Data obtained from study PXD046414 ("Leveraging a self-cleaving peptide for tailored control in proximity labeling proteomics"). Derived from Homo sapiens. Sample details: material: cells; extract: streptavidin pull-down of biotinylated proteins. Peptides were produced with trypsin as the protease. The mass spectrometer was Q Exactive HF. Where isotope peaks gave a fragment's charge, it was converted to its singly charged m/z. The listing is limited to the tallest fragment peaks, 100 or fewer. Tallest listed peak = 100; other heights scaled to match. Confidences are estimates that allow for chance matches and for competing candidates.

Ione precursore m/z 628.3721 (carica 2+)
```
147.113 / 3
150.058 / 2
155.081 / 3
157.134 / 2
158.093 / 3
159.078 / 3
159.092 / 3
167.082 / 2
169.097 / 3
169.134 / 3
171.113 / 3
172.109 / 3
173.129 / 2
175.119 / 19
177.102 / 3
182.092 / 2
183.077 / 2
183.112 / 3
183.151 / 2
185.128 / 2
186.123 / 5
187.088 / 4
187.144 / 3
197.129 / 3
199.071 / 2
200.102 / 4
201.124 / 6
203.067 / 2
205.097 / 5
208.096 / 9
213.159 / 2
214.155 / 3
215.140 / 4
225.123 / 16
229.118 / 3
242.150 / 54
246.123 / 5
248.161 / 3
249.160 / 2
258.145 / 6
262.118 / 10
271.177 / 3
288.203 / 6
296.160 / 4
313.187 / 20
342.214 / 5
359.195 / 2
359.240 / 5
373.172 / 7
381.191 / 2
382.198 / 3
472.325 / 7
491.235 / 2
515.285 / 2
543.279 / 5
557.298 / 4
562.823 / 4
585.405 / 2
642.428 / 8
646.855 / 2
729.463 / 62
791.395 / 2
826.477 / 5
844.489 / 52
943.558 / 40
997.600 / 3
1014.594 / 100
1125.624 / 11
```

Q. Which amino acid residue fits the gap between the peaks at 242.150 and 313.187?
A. The spacing of 71.037 matches alanine (A), whose residue mass is 71.037.

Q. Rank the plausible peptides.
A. LQAVDSGLIALR
Reliability: near certain

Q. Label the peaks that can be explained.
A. 175.119 y1, 288.203 y2, 359.240 y3, 472.325 y4, 585.405 y5, 642.428 y6, 729.463 y7, 844.489 y8, 943.558 y9, 1014.594 y10, 242.150 b2, 313.187 b3, 158.093 y1-NH3, 271.177 y2-NH3, 342.214 y3-NH3, 826.477 y8-H2O, 1125.624 y11-NH3, 562.823 y11-H2O^2, 225.123 b2-NH3, 296.160 b3-NH3, 214.155 a2, 157.134 int(IA-CO), 171.113 int(AV), 172.109 int(QA-CO), 185.128 int(IA), 200.102 int(QA), 203.067 int(DS), 258.145 int(SGL), 373.172 int(AVDS)

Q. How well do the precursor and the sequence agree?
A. Theoretical m/z = 628.3721, thus error = 0.0 ppm.